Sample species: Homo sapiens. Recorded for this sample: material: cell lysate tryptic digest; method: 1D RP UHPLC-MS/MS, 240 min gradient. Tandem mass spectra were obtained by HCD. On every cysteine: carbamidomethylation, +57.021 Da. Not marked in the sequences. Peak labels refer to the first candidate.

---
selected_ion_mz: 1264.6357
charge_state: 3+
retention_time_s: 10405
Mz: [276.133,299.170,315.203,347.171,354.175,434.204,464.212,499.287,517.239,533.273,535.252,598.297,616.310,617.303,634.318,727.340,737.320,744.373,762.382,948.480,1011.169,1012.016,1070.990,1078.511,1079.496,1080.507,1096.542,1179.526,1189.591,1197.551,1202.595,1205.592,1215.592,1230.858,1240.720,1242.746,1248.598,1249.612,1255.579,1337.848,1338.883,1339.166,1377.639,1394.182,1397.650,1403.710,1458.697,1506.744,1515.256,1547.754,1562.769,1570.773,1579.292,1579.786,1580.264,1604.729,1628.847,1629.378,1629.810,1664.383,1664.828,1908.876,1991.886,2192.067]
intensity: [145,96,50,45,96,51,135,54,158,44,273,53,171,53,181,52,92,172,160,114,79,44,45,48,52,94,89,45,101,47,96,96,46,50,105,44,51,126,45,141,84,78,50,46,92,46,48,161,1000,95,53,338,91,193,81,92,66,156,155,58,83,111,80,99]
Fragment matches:
  315.203 y3
  499.287 y5
  948.480 y10
  1249.612 y13
  1908.876 y19
  2192.067 y22
  1096.542 y22 2+
  1515.256 y30 2+
  1579.292 y31 2+
  1628.847 y32 2+
  464.212 b4
  535.252 b5
  634.318 b6
  762.382 b7
  1202.595 b11
  1394.182 y28-NH3 2+
  1506.744 y30-NH3 2+
  1570.773 y31-NH3 2+
  517.239 b5-H2O
  616.310 b6-H2O
  617.303 b6-NH3
  744.373 b7-H2O
  276.133 internal-FQ
  299.170 internal-QAV
  347.171 internal-FQA
  354.175 internal-QPQ
  434.204 internal-SFQA
  1579.786 y31 2+ iso1
Suggested sequence: TSFQAVQPQQSNALVGLLGYSSHQGLMGFGTSPSPAK isolated at M+1 (80%); else TSFQAVQPQQSN[+0.9840]ALVGLLGYSSHQGLMGFGTSPSPAK (5%)
A deamidated peptide is hard to tell from a heavier isotope of the unmodified one.
Protein's organism: Homo sapiens
Measured neutral mass: 3790.885 Da (M+1 peak)